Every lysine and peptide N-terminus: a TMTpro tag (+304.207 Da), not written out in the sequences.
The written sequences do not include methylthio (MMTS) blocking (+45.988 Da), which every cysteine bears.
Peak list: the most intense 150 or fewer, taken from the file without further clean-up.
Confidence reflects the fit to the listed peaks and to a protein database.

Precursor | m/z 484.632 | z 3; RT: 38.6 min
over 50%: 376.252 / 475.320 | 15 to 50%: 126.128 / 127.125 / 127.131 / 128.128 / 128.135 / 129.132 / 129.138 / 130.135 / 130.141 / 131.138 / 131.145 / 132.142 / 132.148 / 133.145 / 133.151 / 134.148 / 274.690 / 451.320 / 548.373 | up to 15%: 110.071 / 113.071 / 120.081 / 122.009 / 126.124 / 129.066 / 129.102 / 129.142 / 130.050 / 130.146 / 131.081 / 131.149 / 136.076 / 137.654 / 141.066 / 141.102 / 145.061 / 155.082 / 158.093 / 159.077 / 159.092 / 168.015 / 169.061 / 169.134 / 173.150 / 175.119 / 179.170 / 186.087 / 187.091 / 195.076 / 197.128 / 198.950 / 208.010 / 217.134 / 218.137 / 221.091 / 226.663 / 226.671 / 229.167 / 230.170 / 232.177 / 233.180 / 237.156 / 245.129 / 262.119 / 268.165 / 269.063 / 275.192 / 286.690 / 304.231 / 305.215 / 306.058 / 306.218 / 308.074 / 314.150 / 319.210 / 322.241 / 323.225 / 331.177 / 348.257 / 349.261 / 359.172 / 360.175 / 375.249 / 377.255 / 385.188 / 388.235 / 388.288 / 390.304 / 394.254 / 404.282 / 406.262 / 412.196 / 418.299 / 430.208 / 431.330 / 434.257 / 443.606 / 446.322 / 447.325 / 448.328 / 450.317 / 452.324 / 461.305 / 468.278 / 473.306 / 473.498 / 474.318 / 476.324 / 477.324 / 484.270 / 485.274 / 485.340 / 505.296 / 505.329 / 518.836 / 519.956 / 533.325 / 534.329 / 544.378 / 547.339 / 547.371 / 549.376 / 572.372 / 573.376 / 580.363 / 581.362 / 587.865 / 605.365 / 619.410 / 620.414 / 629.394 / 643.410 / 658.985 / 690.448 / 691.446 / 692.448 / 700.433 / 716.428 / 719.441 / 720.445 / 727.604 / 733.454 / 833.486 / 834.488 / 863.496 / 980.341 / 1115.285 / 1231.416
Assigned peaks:
451.320 y1
548.373 y2
274.690 y2^2
619.410 y3
733.454 y4
376.252 b1
475.320 b2
572.372 b3
719.441 b4
833.486 b5
716.428 y4-NH3
863.496 y5-NH3
348.257 a1
447.325 a2
544.378 a3
691.446 a4
158.093 internal-NA-CO
169.134 internal-VP-CO
186.087 internal-NA
197.128 internal-VP
217.134 internal-PF-CO
245.129 internal-PF
262.119 internal-FN
359.172 internal-PFN
430.208 internal-PFNA
120.081 immonium F
305.215 whole tag
126.124 reporter ion
126.128 reporter ion
127.125 reporter ion
127.131 reporter ion
128.128 reporter ion
128.135 reporter ion
129.132 reporter ion
129.138 reporter ion
129.142 reporter ion
130.135 reporter ion
130.141 reporter ion
130.146 reporter ion
131.138 reporter ion
131.145 reporter ion
131.149 reporter ion
132.142 reporter ion
132.148 reporter ion
133.145 reporter ion
133.151 reporter ion
134.148 reporter ion
187.091 internal-NA M+1
218.137 internal-PF-CO M+1
275.192 y2^2 M+1
306.218 whole tag M+1
349.261 a1 M+1
360.175 internal-PFN M+1
377.255 b1 M+1
448.328 a2 M+1
452.324 y1 M+1
476.324 b2 M+1
477.324 b2 M+2
549.376 y2 M+1
573.376 b3 M+1
620.414 y3 M+1
692.448 a4 M+1
720.445 b4 M+1
834.488 b5 M+1
Rank 1: AVPFNAPK
Posterior probability: 0.99
Lower-ranked matches: none found
Modifications: only the fixed ones
Calculated mass: 1450.8793 Da
Explained intensity: 87%
Bonds covered: 7 of 7
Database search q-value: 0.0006
From protein: Coiled-coil domain-containing protein 124 (CCDC124, Q96CT7)
Location: 216-223
Measured neutral mass: 1450.874 Da
Order not fixed by the main ion series: none

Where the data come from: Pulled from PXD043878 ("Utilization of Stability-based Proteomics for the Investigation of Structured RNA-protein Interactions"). organism=Homo sapiens. Sample conditions: strain: LNCaP; material: nuclear lysate. Digestion of the proteins employed trypsin. Fragmentation: HCD; instrument: Orbitrap Exploris 480.